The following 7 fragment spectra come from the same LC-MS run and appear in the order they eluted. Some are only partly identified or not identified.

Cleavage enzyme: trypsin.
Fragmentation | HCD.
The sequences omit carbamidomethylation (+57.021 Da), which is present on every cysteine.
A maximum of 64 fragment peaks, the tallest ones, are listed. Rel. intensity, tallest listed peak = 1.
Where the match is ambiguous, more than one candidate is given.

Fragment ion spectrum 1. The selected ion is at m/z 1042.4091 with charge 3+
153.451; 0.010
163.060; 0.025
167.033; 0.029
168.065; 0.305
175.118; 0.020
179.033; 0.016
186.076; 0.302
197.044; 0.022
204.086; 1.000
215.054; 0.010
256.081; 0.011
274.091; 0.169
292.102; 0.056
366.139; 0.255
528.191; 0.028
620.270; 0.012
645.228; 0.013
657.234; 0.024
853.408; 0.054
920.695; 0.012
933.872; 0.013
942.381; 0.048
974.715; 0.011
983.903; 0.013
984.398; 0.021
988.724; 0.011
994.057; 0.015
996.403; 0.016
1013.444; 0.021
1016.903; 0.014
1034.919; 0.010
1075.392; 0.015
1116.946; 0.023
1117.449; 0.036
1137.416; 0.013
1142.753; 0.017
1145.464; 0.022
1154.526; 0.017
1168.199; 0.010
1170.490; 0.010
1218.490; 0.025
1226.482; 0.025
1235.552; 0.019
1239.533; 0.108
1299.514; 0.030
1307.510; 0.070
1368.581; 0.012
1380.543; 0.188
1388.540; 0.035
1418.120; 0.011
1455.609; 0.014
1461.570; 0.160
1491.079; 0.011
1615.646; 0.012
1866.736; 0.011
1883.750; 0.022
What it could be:
1. GPNCSEPECPGNCHLR carrying about 1241 Da of N-glycan of unsettled composition (0.90)
Interpreted peaks: 204.086 [HexNAc], 168.065 [HexNAc-2H2O], 186.076 [HexNAc-H2O], 366.139 [HexHexNAc], 1239.533 [y10], 1307.510 [Y4^2+], 853.408 [y7], 942.381 [Y0^2+], 1117.449 [Y1+Fuc^2+ 13C], 1388.540 [Y5^2+], 528.191 [Hex2HexNAc], 1226.482 [Y3^2+], 1218.490 [Y2+Fuc^2+], 1116.946 [Y1+Fuc^2+], 1145.464 [Y2^2+], 1883.750 [Y0], 1013.444 [y8], 175.118 [y1], 996.403 [y8-NH3], 1455.609 [y12], 645.228 [b6], 1615.646 [y13], 1368.581 [y11], 620.270 [y10^2+]

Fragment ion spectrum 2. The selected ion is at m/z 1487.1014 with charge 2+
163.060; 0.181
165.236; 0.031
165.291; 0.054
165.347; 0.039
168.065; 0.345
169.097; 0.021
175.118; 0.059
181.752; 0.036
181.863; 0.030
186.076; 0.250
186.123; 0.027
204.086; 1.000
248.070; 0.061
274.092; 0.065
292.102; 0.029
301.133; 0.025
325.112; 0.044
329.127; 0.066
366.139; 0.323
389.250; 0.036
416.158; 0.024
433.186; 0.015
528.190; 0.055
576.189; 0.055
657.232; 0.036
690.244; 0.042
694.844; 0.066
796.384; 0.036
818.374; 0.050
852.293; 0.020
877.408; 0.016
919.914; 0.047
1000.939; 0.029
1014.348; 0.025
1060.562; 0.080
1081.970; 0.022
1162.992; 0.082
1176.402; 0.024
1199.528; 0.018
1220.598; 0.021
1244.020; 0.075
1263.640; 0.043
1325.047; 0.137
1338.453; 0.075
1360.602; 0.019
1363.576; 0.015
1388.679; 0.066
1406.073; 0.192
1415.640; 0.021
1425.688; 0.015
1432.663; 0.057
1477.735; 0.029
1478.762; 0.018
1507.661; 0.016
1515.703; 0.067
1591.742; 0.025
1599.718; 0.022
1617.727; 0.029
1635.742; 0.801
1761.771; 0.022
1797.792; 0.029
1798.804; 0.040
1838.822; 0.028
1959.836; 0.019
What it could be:
1. SCPACPGSNITIR carrying about 1541 Da of N-glycan of unsettled composition (0.90)
Interpreted peaks: 204.086 [HexNAc], 1635.742 [Y1], 168.065 [HexNAc-2H2O], 366.139 [HexHexNAc], 186.076 [HexNAc-H2O], 1162.992 [Y5^2+], 329.127 [internal CPA], 248.070 [b2], 175.118 [y1], 1432.663 [Y0], 576.189 [b5], 528.190 [Hex2HexNAc], 818.374 [Y1^2+], 919.914 [Y2^2+], 389.250 [y3], 1000.939 [Y3^2+], 1838.822 [Y2], 416.158 [b4], 1081.970 [Y4^2+], 169.097 [internal PA]

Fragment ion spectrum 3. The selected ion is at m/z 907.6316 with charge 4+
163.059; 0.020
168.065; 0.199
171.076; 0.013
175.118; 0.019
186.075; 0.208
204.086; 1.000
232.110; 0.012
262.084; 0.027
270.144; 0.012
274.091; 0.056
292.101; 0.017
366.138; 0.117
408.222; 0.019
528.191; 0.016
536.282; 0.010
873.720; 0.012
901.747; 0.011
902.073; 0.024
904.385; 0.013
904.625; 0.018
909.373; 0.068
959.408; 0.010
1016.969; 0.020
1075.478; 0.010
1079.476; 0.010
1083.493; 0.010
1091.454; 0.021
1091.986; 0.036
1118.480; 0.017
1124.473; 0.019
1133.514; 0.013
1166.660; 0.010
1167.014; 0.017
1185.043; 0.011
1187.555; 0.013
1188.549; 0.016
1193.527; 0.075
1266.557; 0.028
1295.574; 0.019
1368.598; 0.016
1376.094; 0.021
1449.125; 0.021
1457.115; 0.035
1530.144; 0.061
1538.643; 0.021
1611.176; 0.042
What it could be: unidentified

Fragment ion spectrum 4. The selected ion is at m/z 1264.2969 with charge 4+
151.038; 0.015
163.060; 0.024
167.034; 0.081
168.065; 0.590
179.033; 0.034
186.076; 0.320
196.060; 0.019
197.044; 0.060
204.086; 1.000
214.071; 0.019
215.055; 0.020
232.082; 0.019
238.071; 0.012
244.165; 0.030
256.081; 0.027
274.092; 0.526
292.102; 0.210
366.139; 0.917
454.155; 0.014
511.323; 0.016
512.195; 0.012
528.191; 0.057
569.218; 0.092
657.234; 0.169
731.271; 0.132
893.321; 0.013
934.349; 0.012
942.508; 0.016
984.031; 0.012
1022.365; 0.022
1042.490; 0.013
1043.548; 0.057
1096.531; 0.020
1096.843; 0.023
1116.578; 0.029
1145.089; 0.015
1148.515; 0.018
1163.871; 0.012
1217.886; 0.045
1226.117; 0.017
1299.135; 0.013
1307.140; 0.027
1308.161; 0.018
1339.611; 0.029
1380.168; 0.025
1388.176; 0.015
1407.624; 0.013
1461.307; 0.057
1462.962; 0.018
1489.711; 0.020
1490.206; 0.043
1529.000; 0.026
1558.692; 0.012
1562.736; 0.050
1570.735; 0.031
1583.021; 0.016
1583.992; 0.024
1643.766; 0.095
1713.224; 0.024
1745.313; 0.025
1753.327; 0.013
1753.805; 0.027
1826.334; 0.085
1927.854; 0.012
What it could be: none found

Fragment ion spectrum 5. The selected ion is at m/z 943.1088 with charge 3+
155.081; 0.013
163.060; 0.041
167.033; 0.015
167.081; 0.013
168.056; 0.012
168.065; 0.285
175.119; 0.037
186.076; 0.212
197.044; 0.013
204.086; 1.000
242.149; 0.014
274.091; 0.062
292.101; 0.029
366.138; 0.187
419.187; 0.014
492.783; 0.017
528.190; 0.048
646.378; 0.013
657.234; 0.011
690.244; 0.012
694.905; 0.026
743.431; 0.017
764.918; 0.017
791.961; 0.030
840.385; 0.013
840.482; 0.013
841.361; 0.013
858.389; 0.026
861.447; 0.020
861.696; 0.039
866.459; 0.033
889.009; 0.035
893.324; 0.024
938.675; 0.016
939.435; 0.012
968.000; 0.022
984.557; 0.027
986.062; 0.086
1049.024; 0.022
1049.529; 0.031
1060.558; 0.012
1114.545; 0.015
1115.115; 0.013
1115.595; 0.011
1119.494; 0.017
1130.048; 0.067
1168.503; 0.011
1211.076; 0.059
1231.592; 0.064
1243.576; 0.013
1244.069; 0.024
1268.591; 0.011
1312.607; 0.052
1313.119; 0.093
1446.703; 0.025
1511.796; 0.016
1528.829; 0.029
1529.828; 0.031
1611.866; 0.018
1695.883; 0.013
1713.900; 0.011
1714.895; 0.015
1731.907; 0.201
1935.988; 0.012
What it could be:
1. LGALNSSLQLLEDR, glycosylated (about 1298 Da of glycan, composition uncertain) (0.90)
Interpreted peaks: 204.086 [HexNAc], 168.065 [HexNAc-2H2O], 186.076 [HexNAc-H2O], 1731.907 [Y1], 366.138 [HexHexNAc], 1130.048 [Y4^2+], 1211.076 [Y5^2+], 528.190 [Hex2HexNAc], 175.119 [y1], 866.459 [b9-H2O], 1049.529 [Y3^2+ 13C], 1529.828 [Y0 13C], 1528.829 [Y0], 968.000 [Y2^2+], 1049.024 [Y3^2+], 764.918 [Y0^2+], 242.149 [b3], 419.187 [y3], 1060.558 [y9]

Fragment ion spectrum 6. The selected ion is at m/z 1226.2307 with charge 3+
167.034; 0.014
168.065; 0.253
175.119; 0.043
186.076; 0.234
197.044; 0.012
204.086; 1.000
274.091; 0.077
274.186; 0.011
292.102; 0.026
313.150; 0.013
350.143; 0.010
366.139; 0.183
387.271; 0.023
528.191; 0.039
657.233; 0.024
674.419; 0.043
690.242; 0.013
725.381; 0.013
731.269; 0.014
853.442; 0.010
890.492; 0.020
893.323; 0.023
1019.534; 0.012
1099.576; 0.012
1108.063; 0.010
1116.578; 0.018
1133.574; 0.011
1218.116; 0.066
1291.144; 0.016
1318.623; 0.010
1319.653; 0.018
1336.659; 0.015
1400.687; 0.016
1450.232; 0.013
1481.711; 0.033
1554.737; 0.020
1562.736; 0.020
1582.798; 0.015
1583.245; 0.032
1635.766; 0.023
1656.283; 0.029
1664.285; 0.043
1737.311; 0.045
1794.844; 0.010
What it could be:
1. LDAPTNLQFVNETDSTVLVR with an N-glycan of about 1445 Da, composition not settled (0.90)
Interpreted peaks: 204.086 [HexNAc], 168.065 [HexNAc-2H2O], 186.076 [HexNAc-H2O], 366.139 [HexHexNAc], 1218.116 [Y1^2+], 175.119 [y1], 674.419 [y6], 528.191 [Hex2HexNAc], 1481.711 [Y4^2+], 387.271 [y3], 890.492 [y8], 1562.736 [Y5^2+], 1116.578 [Y0^2+], 1319.653 [Y2^2+], 1400.687 [Y3^2+], 1291.144 [Y1+Fuc^2+], 313.150 [internal PTN], 725.381 [b7], 1099.576 [b10], 1019.534 [y9], 274.186 [y2], 1133.574 [y10], 853.442 [b8]

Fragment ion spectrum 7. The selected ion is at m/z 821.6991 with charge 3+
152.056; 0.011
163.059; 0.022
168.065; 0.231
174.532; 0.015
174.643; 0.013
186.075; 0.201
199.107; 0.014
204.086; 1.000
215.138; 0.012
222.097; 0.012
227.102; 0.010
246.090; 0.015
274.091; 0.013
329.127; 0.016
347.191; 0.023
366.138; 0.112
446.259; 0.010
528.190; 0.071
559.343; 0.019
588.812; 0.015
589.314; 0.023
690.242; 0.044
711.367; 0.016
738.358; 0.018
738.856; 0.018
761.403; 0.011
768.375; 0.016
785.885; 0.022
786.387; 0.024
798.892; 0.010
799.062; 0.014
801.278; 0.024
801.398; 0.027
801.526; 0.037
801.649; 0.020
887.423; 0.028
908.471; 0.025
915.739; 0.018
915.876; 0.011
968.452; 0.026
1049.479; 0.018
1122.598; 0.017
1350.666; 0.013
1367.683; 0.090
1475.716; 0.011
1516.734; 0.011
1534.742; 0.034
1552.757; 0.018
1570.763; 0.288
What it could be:
1. N[Glycan:HexNAc3Hex3]MTLFSDLVAEK (0.90)
Interpreted peaks: 204.086 [HexNAc], 1570.763 [Y1], 168.065 [HexNAc-2H2O], 186.075 [HexNAc-H2O], 366.138 [HexHexNAc], 1367.683 [Y0], 528.190 [Hex2HexNAc], 887.423 [Y2^2+], 968.452 [Y3^2+], 908.471 [y8], 786.387 [Y1^2+ 13C], 347.191 [y3], 785.885 [Y1^2+], 559.343 [y5], 1049.479 [Y4^2+], 1122.598 [y10], 329.127 [b3-H2O], 246.090 [b2], 215.138 [internal TL], 761.403 [y7], 446.259 [y4]